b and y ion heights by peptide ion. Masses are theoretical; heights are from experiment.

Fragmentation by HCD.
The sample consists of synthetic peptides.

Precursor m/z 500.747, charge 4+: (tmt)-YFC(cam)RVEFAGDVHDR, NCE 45
- 175.1190,100 y1
- 214.1060,69 y3^2
- 263.6403,9 y4^2
- 290.1459,54 y2
- 321.1537,2 y5^2
- 349.1614,4 y9^3
- 393.2336,24 b1
- 427.2048,49 y3
- 428.7205,25 b4^2
- 478.2547,7 b5^2
- 526.2732,17 y4
- 540.3019,19 b2
- 542.7760,44 b6^2
- 616.3102,9 b7^2
- 641.3002,3 y5
- 651.8287,4 b8^2
- 680.3395,5 b9^2
- 698.3217,8 y6
- 700.3326,8 b3
- 737.8530,8 b10^2
- 769.3588,4 y7
- 856.4337,1 b4
- 1045.4697,2 y9
- 1231.6132,1 b7

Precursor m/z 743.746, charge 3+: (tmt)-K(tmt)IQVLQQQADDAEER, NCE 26
- 175.1190,29 y1
- 294.2177,5 b1^2
- 304.1616,24 y2
- 350.7597,6 b2^2
- 414.7890,29 b3^2
- 433.2041,6 y3
- 464.3232,50 b4^2
- 504.2412,59 y4
- 520.8652,91 b5^2
- 531.2283,8 y9^2
- 584.8945,100 b6^2
- 587.4281,4 b1
- 595.2576,8 y10^2
- 619.2682,37 y5
- 648.9238,71 b7^2
- 651.7997,6 y11^2
- 712.9531,70 b8^2
- 734.2952,22 y6
- 748.4717,30 b9^2
- 805.3323,48 y7
- 805.9852,65 b10^2
- 828.5707,5 b3
- 863.4986,83 b11^2
- 899.0172,15 b12^2
- 927.6392,12 b4
- 933.3908,32 y8
- 963.5385,34 b13^2
- 1028.0598,34 b14^2
- 1040.7233,13 b5
- 1061.4495,34 y9
- 1168.7819,11 b6
- 1189.5079,27 y10
- 1302.5920,21 y11
- 1401.6605,6 y12

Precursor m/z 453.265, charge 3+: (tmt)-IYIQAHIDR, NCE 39
- 175.1190,50 y1
- 270.6481,25 y4^2
- 290.1459,14 y2
- 306.1666,3 y5^2
- 343.2543,71 b1
- 403.2299,39 y3
- 506.3176,100 b2
- 540.2889,27 y4
- 611.3260,22 y5
- 619.4017,31 b3
- 739.3846,7 y6
- 747.4603,13 b4
- 818.4974,5 b5
- 852.4686,2 y7
- 1015.5320,2 y8

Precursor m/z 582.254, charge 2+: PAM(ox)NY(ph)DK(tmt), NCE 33
- 169.0972,56 b2
- 316.1326,55 b3
- 376.2757,100 y1
- 424.6913,25 y4^2
- 430.1755,11 b4
- 491.3027,86 y2
- 498.2090,72 y5^2
- 533.7275,45 y6^2
- 673.2051,7 b5
- 734.3323,51 y3
- 788.2321,8 b6
- 848.3752,96 y4
- 995.4106,14 y5
- 1066.4478,8 y6

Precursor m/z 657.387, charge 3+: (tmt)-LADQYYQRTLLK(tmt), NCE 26
- 343.2543,1 b1
- 376.2757,1 y1
- 414.2914,1 b2
- 489.3598,1 y2
- 529.3184,1 b3
- 575.8609,1 y7^2
- 602.4438,1 y3
- 634.3353,1 b8^2
- 657.3769,100 b4
- 684.8591,1 b9^2
- 703.4915,1 y4
- 721.4219,2 y9^2
- 741.4011,1 b10^2
- 778.9354,1 y10^2
- 797.9432,1 b11^2
- 814.4539,1 y11^2
- 820.4402,1 b5
- 983.5035,1 b6
- 1111.5621,1 b7

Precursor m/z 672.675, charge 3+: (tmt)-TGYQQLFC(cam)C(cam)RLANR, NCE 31
- 175.1190,72 y1
- 289.1619,6 y2
- 315.1957,5 y5^2
- 331.2179,16 b1
- 360.1990,13 y3
- 388.2393,14 b2
- 395.2111,14 y6^2
- 473.2831,17 y4
- 475.2264,4 y7^2
- 548.7606,7 y8^2
- 551.3027,48 b3
- 605.3026,4 y9^2
- 629.3842,3 y5
- 669.3319,6 y10^2
- 679.3613,45 b4
- 733.3612,7 y11^2
- 772.3710,44 b10^2
- 789.4148,3 y6
- 807.4199,72 b5
- 828.9130,11 b11^2
- 843.4036,42 y13^2
- 864.4316,22 b12^2
- 920.5039,39 b6
- 921.4531,100 b13^2
- 1067.5723,14 b7
- 1096.5139,2 y8
- 1227.6029,4 b8

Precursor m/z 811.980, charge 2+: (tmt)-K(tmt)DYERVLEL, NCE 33
- 497.7841,3 b4^2
- 575.8347,42 b5^2
- 587.4281,12 b1
- 625.3689,16 b6^2
- 629.3981,21 y5
- 681.9109,26 b7^2
- 702.4550,80 b2
- 746.4322,100 b8^2
- 758.4407,5 y6
- 865.5184,3 b3
- 921.5040,72 y7
- 994.5610,17 b4
- 1036.5310,10 y8

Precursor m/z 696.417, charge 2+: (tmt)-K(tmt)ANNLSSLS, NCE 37
- 106.0499,2 y1
- 219.1339,7 y2
- 443.7792,100 b4^2
- 500.3212,69 b5^2
- 543.8372,97 b6^2
- 587.3532,58 b7^2
- 643.8953,9 b8^2
- 658.4652,3 b2
- 772.5081,4 b3
- 886.5511,13 b4
- 999.6351,4 b5
- 1086.6671,4 b6
- 1173.6992,3 b7

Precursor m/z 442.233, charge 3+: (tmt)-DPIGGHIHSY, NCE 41
- 182.0812,10 y1
- 269.1132,4 y2
- 345.1971,100 b1
- 403.7216,2 b6^2
- 406.1721,9 y3
- 442.2499,41 b2
- 555.3340,5 b3
- 612.3555,6 b4
- 669.3769,20 b5
- 806.4358,6 b6

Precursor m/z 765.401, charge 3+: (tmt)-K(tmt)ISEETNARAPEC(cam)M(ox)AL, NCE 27
- 132.1019,24 y1
- 203.1390,59 y2
- 294.2177,24 b1^2
- 350.1744,29 y3
- 350.7597,47 b2^2
- 394.2757,35 b3^2
- 458.7970,76 b4^2
- 510.2051,29 y4
- 523.3184,100 b5^2
- 573.8422,47 b6^2
- 587.4281,6 b1
- 630.8636,47 b7^2
- 666.3822,35 b8^2
- 736.3004,41 y6
- 779.9513,88 b10^2
- 807.3375,18 y7
- 828.4777,6 b11^2
- 892.9990,59 b12^2
- 963.4387,6 y8
- 973.0143,35 b13^2
- 1034.4757,12 y9
- 1046.5320,35 b14^2
- 1082.0505,12 b15^2
- 1148.5187,6 y10
- 1249.5664,12 y11

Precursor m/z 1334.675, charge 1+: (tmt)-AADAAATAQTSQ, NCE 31
- 147.0764,2 y1
- 234.1084,3 y2
- 301.2073,15 b1
- 335.1561,2 y3
- 372.2444,18 b2
- 463.2147,3 y4
- 487.2714,100 b3
- 534.2518,1 y5
- 558.3085,50 b4
- 629.3456,86 b5
- 635.2995,1 y6
- 700.3827,83 b6
- 706.3366,2 y7
- 777.3737,1 y8
- 801.4304,69 b7
- 872.4675,48 b8
- 1000.5261,59 b9
- 1101.5737,23 b10
- 1188.6058,13 b11

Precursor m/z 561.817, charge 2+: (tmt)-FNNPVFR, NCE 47
- 175.1190,54 y1
- 322.1874,9 y2
- 377.2386,21 b1
- 421.2558,2 y3
- 491.2816,52 b2
- 518.3085,16 y4
- 605.3245,100 b3
- 632.3515,4 y5
- 702.3773,7 b4
- 746.3944,5 y6
- 801.4457,2 b5

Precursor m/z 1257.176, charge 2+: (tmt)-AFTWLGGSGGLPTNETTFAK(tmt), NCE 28
- 301.2073,11 b1
- 376.2757,31 y1
- 447.3128,23 y2
- 448.2757,17 b2
- 549.3234,23 b3
- 594.3813,16 y3
- 695.4290,12 y4
- 735.4027,33 b4
- 796.4766,15 y5
- 848.4868,60 b5
- 905.5082,21 b6
- 925.5192,5 y6
- 962.5297,12 b7
- 983.0176,2 y17^2
- 1039.5621,6 y7
- 1049.5618,21 b8
- 1106.5833,6 b9
- 1107.0757,2 y19^2
- 1140.6099,4 y8
- 1163.6046,15 b10
- 1237.6626,100 y9
- 1276.6887,74 b11
- 1350.7467,6 y10
- 1407.7681,7 y11
- 1464.7896,12 y12
- 1474.7892,4 b13
- 1551.8217,6 y13
- 1588.8322,2 b14
- 1608.8430,6 y14
- 1665.8645,21 y15
- 1717.8748,2 b15
- 1778.9486,6 y16
- 1965.0280,2 y17

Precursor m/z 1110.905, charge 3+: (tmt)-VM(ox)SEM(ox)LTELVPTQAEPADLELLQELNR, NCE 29
- 175.1190,5 y1
- 531.2885,5 y4
- 659.3471,9 y5
- 705.8830,9 y12^2
- 772.4312,9 y6
- 839.3840,14 b5
- 885.5153,9 y7
- 952.4681,14 b6
- 969.0024,50 y17^2
- 1014.5579,5 y8
- 1053.5157,5 b7
- 1182.5583,23 b8
- 1295.6425,32 b9
- 1394.7108,100 b10
- 1410.7587,77 y12
- 1539.8013,14 y13
- 1610.8384,14 y14
- 1936.9974,23 y17